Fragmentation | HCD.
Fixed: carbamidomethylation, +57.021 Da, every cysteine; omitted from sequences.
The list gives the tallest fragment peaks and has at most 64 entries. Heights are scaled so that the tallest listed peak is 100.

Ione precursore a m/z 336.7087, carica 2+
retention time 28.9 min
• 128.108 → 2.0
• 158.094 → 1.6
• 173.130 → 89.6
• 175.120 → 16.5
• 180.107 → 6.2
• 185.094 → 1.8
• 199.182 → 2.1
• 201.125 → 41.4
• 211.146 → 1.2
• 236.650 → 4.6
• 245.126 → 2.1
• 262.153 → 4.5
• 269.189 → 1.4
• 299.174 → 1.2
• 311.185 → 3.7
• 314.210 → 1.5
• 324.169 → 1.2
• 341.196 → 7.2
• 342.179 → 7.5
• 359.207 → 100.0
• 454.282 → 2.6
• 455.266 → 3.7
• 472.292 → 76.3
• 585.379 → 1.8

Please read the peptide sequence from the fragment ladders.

The neutral mass calculated from the precursor m/z 336.7087 and charge 2+ is 671.403 Da.

y-ion ladder, read starting at the C-terminus, from H2O plus a proton (19.018):
y1 175.120: +156.102 = R
y2 262.153: +87.033 = S
y3 359.207: +97.054 = P
y4 472.292: +113.085 = L/I
y5 585.379: +113.087 = L/I
Last y -> MH+ (whole peptide): 87.03 = S

For the b series, read from the N-terminus and start from a proton (1.007):
b2 201.125: +200.118 = maybe L/I + S, or T + V; order not shown
b3 314.210: +113.085 = L/I
End of the b ladder to MH+ - H2O: 340.19 = residues not identified by this step

The spectrum matches SLLPSR, whose calculated mass is 671.397 Da. Telling L from I takes more than these masses.

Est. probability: 90%
Alternative assignments: SILPSR - 10%
Peak annotations for the leading candidate:
158.094: y(1)-NH3
173.130: a(2)
175.120: y(1)
185.094: PS internal
201.125: b(2)
211.146: LP internal
236.650: y(4)++
245.126: y(2)-NH3
262.153: y(2)
314.210: b(3)
341.196: y(3)-H2O
342.179: y(3)-NH3
359.207: y(3)
454.282: y(4)-H2O
455.266: y(4)-NH3
472.292: y(4)
585.379: y(5)